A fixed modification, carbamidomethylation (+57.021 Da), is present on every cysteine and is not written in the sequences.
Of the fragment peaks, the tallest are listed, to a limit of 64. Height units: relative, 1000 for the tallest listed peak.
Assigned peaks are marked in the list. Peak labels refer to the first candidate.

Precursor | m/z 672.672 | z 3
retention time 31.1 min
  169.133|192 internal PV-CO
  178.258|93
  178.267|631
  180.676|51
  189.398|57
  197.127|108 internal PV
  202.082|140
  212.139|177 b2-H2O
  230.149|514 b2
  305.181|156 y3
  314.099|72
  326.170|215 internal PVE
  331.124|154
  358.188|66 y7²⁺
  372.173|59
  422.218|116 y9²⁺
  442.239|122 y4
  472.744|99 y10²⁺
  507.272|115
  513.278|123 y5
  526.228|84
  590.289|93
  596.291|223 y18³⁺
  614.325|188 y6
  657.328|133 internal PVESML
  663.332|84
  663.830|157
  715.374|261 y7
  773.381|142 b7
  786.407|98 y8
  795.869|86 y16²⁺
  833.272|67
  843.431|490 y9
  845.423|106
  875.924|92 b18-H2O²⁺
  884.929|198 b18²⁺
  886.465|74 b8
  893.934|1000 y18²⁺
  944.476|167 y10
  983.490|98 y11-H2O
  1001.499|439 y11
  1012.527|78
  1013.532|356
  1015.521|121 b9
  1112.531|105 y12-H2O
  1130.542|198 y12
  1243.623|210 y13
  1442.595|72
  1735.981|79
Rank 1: TKPVESMLEGTGATTAHGTK
Est. probability: 0.99
Close rivals: none close
Modified residues: none
Calculated monoisotopic mass: 2014.9994 Da
Share of listed intensity explained: 71%
Bond coverage: 14 of 19
Protein: Solute carrier family 7 member 14 (SLC7A14, A0A096N7Z7)
Order not shown by the fragments: T1-K2, P3-V4, E5-M7, T19-K20

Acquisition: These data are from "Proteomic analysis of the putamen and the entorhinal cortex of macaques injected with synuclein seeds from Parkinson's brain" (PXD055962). Sample conditions: organism: Papio (baboon). The proteins underwent trypsin digestion. Data were collected with HCD fragmentation on Orbitrap Fusion Lumos.